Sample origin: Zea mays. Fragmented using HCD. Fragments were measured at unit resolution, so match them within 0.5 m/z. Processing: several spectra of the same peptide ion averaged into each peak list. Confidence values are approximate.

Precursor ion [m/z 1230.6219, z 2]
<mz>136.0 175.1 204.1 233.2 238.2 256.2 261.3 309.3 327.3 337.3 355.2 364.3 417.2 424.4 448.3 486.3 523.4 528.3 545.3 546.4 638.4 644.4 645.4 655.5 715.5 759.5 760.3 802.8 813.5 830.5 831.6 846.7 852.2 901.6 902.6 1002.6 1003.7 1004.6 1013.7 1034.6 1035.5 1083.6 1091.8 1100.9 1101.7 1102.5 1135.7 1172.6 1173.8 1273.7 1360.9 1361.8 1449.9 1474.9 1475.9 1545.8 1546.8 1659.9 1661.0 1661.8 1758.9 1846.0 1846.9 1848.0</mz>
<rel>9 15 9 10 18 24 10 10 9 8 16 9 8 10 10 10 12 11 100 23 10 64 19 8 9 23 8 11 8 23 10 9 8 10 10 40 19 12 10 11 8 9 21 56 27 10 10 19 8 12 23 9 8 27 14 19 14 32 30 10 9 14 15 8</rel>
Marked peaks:
- y(1) +R, 175.1
- y(4) +GTD, 448.3
- y(5) +P, 545.3
- y(6) +V, 644.4
- y(7) +D, 759.5
- y(8) +A, 830.5
- y(9) +A, 901.6
- y(10) +T, 1002.6
- y(12) +AV, 1172.6
- y(13) +T, 1273.7
- y(14) +S, 1360.9
- y(15) +N, 1474.9
- y(16) +A, 1545.8
- y(17) +N, 1659.9
- y(18) +V, 1758.9
- y(19) +S, 1846.0
- b(2) +IF, 261.3
- y(5)-NH3, 528.3
- y(8)-NH3, 813.5
- y(23)-H2O^2+, 1091.8
- a(2), 233.2
- b(11)-NH3 or y(11)-H2O, 1083.6
- y(23)^2+ or b(11), 1100.9
- y(5) isotope, 546.4
- y(6) isotope, 645.4
- y(8) isotope, 831.6
- y(10) isotope, 1003.7
- y(12) isotope, 1173.8
- y(14) isotope, 1361.8
- y(15) isotope, 1475.9
- y(16) isotope, 1546.8
- y(17) isotope, 1661.0
- y(19) isotope, 1846.9
Plausible peptides:
  IFPGTVSVNANSTAVTAADVPGTDR, probability 99%
Matched intensity: 68%
Cleavages seen: 17 of 24
Residues whose order the peaks leave open: I1-F2, P3-V6, A14-V15, G22-D24